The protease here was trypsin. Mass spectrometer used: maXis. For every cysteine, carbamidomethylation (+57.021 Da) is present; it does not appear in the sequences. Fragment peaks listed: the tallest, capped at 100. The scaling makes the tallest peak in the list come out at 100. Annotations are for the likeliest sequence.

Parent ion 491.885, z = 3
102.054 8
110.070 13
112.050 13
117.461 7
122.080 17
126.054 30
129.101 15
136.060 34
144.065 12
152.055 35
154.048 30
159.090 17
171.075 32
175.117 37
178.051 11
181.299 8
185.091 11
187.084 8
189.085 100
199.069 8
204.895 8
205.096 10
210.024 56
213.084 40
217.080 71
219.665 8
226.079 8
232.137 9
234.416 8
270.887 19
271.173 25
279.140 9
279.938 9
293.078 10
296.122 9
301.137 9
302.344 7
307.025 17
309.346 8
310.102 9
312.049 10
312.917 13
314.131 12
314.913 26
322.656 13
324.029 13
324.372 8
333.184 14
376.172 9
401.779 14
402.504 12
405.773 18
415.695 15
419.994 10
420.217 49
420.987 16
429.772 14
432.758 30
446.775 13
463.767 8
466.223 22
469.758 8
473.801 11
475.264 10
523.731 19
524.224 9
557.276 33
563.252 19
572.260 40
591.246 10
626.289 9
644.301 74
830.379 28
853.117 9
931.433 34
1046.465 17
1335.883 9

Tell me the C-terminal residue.
That is arginine (R).

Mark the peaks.
imm E 102.054
imm H 110.070
imm W 159.090
y1 175.117
int(PD-CO) 185.091
a2 189.085
b2-H2O 199.069
int(PD) 213.084
b2 217.080
y2 232.137
y5++ 279.140
int(PDT-H2O) 296.122
int(PDT) 314.131
y6++ 322.656
y3 333.184
y7++ 415.695
y4 420.217
y8++ 466.223
y9++ 523.731
y5 557.276
y10-H2O++ 563.252
y10++ 572.260
y6-H2O 626.289
y6 644.301
y7 830.379
y8 931.433
y9 1046.465

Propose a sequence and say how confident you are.
SENPDTWSHSTGR - 0.99